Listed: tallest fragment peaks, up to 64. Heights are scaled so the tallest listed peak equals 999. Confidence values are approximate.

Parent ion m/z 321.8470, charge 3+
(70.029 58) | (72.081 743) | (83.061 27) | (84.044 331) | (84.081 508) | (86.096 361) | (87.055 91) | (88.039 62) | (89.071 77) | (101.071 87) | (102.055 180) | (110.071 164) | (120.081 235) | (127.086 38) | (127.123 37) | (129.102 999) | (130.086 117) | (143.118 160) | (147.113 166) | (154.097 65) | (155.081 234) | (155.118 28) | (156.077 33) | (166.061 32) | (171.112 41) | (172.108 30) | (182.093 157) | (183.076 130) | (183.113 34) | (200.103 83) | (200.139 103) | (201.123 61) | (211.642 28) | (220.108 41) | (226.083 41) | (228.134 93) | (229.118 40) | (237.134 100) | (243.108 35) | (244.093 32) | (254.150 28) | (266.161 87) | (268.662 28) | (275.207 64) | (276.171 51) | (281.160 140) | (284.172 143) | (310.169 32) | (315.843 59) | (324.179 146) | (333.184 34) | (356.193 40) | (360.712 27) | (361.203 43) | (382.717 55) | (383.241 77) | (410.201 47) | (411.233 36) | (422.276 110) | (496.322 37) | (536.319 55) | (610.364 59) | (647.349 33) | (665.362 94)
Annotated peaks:
y1: 147.113
y2: 275.207
y3: 422.276
y3 2+: 211.642
y4: 536.319
y4 2+: 268.662
y5: 665.362
y5 2+: 333.184
y6 2+: 382.717
b2: 200.103
y1-H2O: 129.102
y1-NH3: 130.086
y5-H2O: 647.349
y5-H2O 2+: 324.179
b2-H2O: 182.093
b2-NH3: 183.076
b3-H2O: 281.160
b4-H2O: 410.201
a1: 101.071
a2: 172.108
precursor-H2O 3+: 315.843
immonium V: 72.081
immonium E-H2O: 84.044
immonium K-NH3: 84.081
immonium N: 87.055
immonium E: 102.055
immonium F: 120.081
Top candidate: QAVENFKK
Confidence in the match: high
Monoisotopic mass: 962.5185 Da
Mass error: +0.7 ppm
Matched intensity: 64%
Backbone bonds with an ion: 6 of 7
Protein match: Beta-lactamase HcpA (hcpA, O25001)
Protein's organism: Helicobacter pylori
Order taken from the database: Q1-A2

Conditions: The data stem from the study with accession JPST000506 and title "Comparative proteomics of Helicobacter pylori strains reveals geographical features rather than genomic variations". Proteolysis: trypsin.